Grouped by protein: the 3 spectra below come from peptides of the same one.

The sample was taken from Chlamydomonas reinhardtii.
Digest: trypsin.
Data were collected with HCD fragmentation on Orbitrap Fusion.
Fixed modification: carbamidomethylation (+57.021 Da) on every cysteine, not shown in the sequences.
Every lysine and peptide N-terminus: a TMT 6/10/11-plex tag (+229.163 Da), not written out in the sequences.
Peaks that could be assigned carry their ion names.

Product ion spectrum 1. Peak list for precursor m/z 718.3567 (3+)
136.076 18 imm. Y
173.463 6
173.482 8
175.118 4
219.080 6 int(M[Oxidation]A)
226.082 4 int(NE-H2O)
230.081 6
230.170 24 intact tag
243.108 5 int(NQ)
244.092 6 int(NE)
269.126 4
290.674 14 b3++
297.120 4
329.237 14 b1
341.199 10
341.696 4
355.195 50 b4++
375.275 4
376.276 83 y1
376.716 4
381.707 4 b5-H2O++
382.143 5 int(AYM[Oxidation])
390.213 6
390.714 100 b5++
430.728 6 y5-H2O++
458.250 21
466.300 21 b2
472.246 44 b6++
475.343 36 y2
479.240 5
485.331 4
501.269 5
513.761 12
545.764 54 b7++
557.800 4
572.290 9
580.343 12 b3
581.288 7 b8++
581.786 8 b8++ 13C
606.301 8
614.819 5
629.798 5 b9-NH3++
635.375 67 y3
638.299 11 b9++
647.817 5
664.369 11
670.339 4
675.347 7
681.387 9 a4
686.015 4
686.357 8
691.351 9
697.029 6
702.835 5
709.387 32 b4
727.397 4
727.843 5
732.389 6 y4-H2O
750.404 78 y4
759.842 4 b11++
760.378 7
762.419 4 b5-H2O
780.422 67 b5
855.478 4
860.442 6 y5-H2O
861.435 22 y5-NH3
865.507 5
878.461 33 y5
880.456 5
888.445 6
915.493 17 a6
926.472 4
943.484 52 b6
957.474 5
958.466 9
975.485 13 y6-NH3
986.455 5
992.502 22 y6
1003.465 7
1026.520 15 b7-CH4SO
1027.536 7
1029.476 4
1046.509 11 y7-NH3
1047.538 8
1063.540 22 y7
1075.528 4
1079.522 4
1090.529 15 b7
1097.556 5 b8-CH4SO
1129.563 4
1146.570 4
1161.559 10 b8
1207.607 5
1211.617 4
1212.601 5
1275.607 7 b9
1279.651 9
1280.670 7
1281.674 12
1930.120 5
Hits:
1. VHNEAYM[Oxidation]ANQDCVK	very high, 99%

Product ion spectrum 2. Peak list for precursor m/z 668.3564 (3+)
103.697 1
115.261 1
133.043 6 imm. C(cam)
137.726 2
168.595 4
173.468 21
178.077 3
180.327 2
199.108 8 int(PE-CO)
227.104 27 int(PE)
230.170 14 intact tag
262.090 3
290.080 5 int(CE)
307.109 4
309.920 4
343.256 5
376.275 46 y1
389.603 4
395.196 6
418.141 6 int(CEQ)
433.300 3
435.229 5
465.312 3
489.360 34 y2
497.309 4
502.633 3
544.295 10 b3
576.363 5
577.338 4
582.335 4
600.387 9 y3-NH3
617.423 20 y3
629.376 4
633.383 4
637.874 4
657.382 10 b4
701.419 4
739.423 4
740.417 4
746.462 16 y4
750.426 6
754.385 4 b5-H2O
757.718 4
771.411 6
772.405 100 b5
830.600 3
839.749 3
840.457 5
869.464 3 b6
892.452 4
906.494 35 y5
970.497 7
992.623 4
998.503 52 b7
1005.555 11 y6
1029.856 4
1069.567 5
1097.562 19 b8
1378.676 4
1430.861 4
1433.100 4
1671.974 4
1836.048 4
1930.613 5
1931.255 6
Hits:
1. ANELDPEVCEQLK	very high, 99%

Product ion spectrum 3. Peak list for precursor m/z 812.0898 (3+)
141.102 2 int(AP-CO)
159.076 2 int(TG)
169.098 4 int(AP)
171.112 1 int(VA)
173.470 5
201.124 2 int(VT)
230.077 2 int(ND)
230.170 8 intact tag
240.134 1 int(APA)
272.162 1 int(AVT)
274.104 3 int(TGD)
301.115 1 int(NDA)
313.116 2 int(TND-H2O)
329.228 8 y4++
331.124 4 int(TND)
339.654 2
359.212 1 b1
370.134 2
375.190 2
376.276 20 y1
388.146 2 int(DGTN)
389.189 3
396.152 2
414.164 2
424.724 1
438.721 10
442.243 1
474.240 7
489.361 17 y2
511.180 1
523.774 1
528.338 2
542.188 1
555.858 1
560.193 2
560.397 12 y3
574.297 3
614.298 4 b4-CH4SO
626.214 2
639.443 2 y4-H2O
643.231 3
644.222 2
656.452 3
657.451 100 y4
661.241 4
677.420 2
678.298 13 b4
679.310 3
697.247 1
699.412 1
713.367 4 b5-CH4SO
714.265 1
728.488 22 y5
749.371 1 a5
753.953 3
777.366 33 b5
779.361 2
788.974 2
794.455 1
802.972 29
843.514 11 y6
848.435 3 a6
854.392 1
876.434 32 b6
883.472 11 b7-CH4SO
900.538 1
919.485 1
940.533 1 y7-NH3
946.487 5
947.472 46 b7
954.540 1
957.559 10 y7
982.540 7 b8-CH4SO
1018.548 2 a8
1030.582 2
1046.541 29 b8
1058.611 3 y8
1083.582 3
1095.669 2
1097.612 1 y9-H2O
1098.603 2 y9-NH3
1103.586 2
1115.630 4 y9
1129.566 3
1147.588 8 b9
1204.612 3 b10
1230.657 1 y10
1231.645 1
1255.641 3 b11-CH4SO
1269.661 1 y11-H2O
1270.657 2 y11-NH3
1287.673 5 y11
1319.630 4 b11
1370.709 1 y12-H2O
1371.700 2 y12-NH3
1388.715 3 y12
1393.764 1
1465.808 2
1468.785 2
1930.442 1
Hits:
1. EM[Oxidation]GDVVAVTGDGTNDAPALK	very high, 99%

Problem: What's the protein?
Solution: Calcium-transporting ATPase (CHLRE_09g388850v5, A0A2K3DDM4).

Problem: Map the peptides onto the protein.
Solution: ANELDPEVCEQLK (411-423), EMGDVVAVTGDGTNDAPALK (705-724), VHNEAYMANQDCVK (880-893).

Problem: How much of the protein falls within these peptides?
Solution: 47 of 1168 amino acid residues (4%).